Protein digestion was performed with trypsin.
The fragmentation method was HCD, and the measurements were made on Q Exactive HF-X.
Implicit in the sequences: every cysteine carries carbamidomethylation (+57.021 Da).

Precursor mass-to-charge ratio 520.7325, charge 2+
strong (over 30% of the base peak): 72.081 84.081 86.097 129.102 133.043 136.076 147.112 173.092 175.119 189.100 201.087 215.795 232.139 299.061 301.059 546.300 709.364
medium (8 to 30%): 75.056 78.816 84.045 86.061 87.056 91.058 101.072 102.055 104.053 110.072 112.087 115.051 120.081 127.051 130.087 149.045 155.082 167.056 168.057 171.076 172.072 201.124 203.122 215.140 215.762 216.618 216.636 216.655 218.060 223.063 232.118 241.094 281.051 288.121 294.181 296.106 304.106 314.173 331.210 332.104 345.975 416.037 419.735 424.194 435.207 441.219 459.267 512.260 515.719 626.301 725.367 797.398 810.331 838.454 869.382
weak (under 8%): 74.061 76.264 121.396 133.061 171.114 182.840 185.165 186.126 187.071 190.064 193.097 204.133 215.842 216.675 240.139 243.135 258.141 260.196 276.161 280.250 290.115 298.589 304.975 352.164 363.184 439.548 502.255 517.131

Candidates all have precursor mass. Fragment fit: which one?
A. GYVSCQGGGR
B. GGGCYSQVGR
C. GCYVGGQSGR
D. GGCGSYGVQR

GGGCYSQVGR (B). Matched b and y ions by option: 2 for A, 10 for B, 3 for C and 5 for D.

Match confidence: firm, 99%
Marked peaks: 546.30: y_5, 709.36: y_6, 136.08: imm. Y, 175.12: y_1, 232.14: y_2, 72.08: imm. V, 133.04: imm. C(cam), 331.21: y_3, 459.27: y_4, 84.05: imm. Q-NH3, 332.10: b_4, 101.07: imm. Q, 172.07: b_3, 112.09: imm. R-NH3, 87.06: a_2, 435.21: y_7²⁺, 115.05: b_2, 304.11: a_4